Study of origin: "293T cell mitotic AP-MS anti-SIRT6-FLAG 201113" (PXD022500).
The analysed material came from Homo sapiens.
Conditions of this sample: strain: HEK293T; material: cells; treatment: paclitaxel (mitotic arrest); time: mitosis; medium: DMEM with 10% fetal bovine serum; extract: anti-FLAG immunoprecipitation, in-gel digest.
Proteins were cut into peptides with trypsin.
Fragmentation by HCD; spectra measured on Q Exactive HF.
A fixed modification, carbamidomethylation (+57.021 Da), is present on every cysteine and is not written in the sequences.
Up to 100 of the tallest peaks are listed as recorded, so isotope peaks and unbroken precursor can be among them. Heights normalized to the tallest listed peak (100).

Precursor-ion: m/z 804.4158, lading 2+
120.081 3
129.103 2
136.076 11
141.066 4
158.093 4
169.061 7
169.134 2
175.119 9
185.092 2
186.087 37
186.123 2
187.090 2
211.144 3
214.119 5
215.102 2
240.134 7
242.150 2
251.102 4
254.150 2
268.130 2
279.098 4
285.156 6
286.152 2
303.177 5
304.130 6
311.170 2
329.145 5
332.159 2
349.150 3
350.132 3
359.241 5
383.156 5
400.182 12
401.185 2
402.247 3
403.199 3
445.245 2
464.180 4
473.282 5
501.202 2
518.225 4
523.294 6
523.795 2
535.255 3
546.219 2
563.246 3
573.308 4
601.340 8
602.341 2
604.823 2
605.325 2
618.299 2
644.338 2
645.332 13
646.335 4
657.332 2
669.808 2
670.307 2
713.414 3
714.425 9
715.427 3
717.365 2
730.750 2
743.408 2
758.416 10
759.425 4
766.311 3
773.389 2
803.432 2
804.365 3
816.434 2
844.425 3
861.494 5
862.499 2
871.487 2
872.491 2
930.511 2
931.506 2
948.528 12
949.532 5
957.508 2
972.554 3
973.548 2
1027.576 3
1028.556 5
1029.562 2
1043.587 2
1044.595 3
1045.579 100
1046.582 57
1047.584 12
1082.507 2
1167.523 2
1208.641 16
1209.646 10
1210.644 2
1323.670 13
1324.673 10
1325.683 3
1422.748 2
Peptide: not identified
Neutral mass: 1606.817 Da